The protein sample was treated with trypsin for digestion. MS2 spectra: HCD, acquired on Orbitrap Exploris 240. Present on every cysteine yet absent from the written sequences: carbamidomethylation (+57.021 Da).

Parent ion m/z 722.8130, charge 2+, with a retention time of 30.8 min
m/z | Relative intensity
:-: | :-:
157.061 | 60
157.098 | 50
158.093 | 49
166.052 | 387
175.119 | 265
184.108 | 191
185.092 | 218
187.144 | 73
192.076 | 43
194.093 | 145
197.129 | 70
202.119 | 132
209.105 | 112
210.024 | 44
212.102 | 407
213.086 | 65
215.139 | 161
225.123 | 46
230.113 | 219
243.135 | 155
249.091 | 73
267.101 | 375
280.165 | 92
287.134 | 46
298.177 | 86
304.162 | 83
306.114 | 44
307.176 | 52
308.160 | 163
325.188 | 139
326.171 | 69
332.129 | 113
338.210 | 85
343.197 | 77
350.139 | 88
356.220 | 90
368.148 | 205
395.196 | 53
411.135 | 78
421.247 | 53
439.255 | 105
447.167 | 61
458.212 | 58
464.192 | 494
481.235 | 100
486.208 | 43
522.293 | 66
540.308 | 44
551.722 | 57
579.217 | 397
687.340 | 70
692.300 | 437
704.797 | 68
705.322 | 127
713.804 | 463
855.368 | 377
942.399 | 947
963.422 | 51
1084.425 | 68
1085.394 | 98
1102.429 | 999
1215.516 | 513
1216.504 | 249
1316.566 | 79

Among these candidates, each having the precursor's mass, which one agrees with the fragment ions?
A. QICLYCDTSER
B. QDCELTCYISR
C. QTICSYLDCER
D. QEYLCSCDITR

Best fit: C
Series b and y, matched ions: 3 for A, 2 for B, 13 for C and 2 for D.

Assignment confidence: very strong
What each peak is:
y8	1102.429
y7	942.399
y9	1215.516
y3	464.192
precursor-H2O 2+	713.804
y5	692.300
b2-H2O	212.102
y4	579.217
y6	855.368
y1	175.119
b2	230.113
internal TI	215.139
b3-H2O	325.188
a2	202.119
y8-NH3	1085.394
y2	304.162
y10	1316.566
internal CSY	411.135
b3	343.197
internal TI-CO	187.144
internal TI-H2O	197.129
b3-NH3	326.171
y8-H2O	1084.425
b2-NH3	213.086
y3-NH3	447.167
y8 2+	551.722
b8-H2O	963.422
y1-NH3	158.093
y2-NH3	287.134
b4-NH3	486.208